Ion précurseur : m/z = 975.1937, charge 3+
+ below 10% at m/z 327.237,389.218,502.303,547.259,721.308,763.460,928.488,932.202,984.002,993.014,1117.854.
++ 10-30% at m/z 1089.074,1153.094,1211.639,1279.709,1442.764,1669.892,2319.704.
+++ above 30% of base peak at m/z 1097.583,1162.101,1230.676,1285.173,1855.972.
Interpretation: IAAVFVEPIQGEGGIYSATKEFLQSLR (90%)
Modifications: none
Precursor mass error: +3.5 ppm
Intensity explained: 79%
Backbone bonds with an ion: 9 of 26
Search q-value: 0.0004
Observed mass: 2922.559 Da
Order not fixed by the main ion series: I1-V4, P8-Q10, G11-E12, G13-I15, S17-E21, F22-R27
Assignments:
389.22 → int FLQ
502.30 → b5
763.46 → y6
928.49 → y17^2+
984.00 → y18-NH3^2+
1089.07 → y20-NH3^2+
1097.58 → y20^2+
1153.09 → y21-H2O^2+
1162.10 → y21^2+
1211.64 → y22^2+
1279.71 → y11
1285.17 → y23^2+
1442.76 → y12
1669.89 → y15
1855.97 → y17

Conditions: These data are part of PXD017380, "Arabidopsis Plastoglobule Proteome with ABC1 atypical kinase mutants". The biological material was derived from Arabidopsis thaliana. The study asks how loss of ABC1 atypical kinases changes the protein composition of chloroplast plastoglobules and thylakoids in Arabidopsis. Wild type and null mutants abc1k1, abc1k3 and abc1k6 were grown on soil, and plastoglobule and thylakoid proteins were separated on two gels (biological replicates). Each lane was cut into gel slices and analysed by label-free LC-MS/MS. The sample: strain: Col-0; time: 2.5 weeks growth; medium: soil, 16 hour photoperiod. Cleavage enzyme: trypsin. Instrument | Q Exactive.